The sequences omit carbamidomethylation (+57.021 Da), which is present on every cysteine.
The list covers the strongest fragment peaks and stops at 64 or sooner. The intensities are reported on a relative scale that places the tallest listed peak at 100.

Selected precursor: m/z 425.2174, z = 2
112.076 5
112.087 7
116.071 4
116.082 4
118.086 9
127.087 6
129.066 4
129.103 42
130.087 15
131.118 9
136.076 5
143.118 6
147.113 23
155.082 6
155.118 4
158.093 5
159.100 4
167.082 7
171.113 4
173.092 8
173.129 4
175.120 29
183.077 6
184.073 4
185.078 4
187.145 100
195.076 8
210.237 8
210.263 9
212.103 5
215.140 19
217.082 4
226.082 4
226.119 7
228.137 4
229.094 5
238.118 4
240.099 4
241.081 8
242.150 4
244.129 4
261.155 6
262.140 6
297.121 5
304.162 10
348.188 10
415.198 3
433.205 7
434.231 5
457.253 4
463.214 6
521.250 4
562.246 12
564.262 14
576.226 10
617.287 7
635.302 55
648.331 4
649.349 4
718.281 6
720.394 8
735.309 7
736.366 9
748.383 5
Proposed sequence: TLATDSNK
Conf.: 90%
Mods: none; Elemental formula: C34H60N10O15; Error: -4.4 ppm; Cleavages seen: 7 of 7; Organism: Homo sapiens; Neutral mass: 848.420 Da
Labelled peaks: 129.103 y1-H2O; 130.087 y1-NH3; 147.113 y1; 155.082 int. AT-H2O; 173.092 int. AT; 187.145 a2; 215.140 b2; 217.082 int. TD; 244.129 y2-NH3; 261.155 y2; 348.188 y3; 463.214 y4; 564.262 y5; 617.287 y6-H2O; 635.302 y6; 748.383 y7

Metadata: organism=Homo sapiens. Proteolytic enzyme: trypsin. The peptide ions were fragmented by HCD; the mass spectrometer was LTQ Orbitrap.